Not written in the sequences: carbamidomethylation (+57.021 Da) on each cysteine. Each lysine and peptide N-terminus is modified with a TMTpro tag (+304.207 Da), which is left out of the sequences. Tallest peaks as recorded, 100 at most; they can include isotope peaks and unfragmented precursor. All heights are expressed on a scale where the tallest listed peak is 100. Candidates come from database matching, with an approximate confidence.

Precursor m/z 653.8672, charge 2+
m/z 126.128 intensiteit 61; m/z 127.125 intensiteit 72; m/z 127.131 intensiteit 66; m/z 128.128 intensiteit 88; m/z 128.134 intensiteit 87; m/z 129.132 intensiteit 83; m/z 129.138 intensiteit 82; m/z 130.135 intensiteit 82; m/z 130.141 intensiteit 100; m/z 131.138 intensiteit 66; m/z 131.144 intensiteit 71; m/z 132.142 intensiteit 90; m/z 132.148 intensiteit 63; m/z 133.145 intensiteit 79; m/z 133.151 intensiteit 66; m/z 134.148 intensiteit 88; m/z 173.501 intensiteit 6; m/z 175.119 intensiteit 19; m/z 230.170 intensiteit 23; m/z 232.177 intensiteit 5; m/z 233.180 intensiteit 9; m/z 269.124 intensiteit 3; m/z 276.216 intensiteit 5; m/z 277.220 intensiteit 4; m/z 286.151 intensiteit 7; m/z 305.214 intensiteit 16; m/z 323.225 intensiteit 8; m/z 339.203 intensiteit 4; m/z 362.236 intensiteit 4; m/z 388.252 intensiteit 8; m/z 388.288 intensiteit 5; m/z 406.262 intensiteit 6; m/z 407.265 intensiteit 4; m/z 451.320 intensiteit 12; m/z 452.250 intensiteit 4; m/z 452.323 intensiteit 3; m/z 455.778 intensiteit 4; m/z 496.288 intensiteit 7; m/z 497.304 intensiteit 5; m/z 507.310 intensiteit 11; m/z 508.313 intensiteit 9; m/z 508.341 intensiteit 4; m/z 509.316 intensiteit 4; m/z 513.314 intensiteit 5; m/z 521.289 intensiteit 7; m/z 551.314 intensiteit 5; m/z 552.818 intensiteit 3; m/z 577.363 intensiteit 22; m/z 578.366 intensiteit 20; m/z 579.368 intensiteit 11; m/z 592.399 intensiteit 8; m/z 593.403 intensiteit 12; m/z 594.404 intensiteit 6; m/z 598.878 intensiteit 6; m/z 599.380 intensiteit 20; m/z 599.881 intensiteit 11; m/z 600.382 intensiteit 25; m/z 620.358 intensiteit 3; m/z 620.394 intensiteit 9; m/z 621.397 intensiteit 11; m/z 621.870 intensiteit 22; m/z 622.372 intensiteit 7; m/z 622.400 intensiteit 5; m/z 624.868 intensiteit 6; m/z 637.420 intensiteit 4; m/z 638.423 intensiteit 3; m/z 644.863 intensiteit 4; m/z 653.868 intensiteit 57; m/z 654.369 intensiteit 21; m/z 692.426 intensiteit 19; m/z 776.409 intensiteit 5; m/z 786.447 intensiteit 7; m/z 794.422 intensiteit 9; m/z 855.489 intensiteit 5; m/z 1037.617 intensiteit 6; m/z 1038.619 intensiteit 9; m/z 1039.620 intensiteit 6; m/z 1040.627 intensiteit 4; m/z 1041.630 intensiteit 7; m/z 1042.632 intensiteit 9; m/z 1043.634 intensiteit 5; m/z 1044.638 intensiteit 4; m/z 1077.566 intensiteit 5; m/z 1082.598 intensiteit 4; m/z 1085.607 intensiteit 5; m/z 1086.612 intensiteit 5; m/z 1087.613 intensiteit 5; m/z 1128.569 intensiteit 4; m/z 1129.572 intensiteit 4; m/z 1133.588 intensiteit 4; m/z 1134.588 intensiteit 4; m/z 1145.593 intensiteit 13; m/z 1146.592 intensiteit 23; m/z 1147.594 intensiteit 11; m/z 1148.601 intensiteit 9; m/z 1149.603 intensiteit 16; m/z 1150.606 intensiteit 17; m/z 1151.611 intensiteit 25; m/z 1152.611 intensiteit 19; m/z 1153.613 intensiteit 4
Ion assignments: y1 at 175.119; y4 at 513.314; y7 at 786.447; b2 at 521.289; b3 at 620.358; b5 at 794.422; y2-17 at 286.151; y4-17 at 496.288; b5-18 at 776.409; parent-18^2 at 644.863; parent^2 at 653.868; whole tag at 305.214; reporter at 126.128; reporter at 127.125; reporter at 127.131; reporter at 128.128; reporter at 128.134; reporter at 129.132; reporter at 129.138; reporter at 130.135; reporter at 130.141; reporter at 131.138; reporter at 131.144; reporter at 132.142; reporter at 132.148; reporter at 133.145; reporter at 133.151; reporter at 134.148; parent^2 13C at 654.369
Best match: SEVSSPIQR
Confidence: high
Next best: none
PTMs: only the fixed ones
Chemical formula: C49[13C]7H96N14[15N]2O19
Monoisotopic mass: 1305.7213 Da
Precursor error: -1.1 ppm
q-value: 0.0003
Measured neutral mass: 1305.720 Da

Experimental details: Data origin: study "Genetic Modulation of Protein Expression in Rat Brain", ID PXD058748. Material from Rattus norvegicus was analysed. Experimental condition: material: whole brain. The protease here was trypsin. Acquired on Orbitrap Fusion with HCD.